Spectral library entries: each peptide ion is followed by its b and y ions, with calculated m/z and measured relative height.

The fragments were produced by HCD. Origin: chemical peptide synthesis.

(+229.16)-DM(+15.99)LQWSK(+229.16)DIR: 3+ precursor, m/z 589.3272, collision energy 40
(175.119, 24) y1;
(288.203, 100) y2;
(345.197, 12) b1;
(403.230, 1) y3;
(492.233, 4) b2;
(517.303, 1) y6^2;
(581.333, 2) y7^2;
(605.317, 2) b3;
(637.875, 3) y8^2;
(733.375, 2) b4;
(739.889, 3) b8^2;
(847.520, 2) y5;
(1033.599, 2) y6;
(1161.658, 1) y7

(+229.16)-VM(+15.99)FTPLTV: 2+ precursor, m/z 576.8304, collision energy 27
(118.086, 5) y1;
(219.134, 67) y2;
(329.239, 2) b1;
(429.271, 24) y4;
(476.274, 4) b2;
(623.342, 8) b3;
(724.390, 100) b4;
(934.527, 65) b6;
(1035.575, 7) b7

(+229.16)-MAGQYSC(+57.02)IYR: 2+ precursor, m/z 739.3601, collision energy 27
(175.119, 100) y1;
(338.182, 15) y2;
(361.211, 90) b1;
(432.248, 51) b2;
(451.266, 8) y3;
(489.269, 15) b3;
(617.328, 32) b4;
(698.329, 10) y5;
(780.391, 21) b5;
(861.392, 12) y6;
(867.423, 11) b6;
(989.451, 4) y7;
(1027.454, 19) b7;
(1046.472, 22) y8;
(1117.510, 38) y9;
(1140.538, 17) b8;
(1303.601, 14) b9